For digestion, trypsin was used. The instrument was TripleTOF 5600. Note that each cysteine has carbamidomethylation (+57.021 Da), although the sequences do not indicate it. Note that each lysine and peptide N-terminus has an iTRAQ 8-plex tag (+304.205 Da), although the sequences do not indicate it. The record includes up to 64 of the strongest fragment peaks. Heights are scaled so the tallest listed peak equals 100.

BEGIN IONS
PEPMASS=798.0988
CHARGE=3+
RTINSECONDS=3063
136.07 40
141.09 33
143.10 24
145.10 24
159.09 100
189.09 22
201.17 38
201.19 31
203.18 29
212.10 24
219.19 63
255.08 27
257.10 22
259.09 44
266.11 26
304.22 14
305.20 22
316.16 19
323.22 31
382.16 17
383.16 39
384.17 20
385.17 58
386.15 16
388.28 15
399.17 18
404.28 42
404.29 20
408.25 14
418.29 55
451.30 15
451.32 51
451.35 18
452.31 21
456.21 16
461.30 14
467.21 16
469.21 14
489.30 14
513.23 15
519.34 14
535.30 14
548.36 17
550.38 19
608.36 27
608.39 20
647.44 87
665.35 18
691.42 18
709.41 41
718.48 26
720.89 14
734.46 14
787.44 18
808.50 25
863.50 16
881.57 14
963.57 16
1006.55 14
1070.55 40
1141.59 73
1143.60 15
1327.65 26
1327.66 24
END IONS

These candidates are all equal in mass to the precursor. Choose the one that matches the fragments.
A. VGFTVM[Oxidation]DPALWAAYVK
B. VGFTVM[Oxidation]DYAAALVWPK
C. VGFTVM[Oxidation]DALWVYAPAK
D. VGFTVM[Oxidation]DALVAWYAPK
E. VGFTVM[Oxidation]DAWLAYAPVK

Chosen: E (VGFTVM[Oxidation]DAWLAYAPVK). In terms of matched b and y ions, the counts are 8 for A, 9 for B, 8 for C, 9 for D and 12 for E.

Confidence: 0.99
Assignments: y3+ = 647.44, b8+ = 1141.59, y1+ = 451.32, b1+ = 404.28, b4+ = 709.41, b7+ = 1070.55, b3+ = 608.36, y4+ = 718.48, b5+ = 808.50, b9+ = 1327.66, y2+ = 550.38, b4-H2O+ = 691.42, b2+ = 461.30, b7-CH4SO+ = 1006.55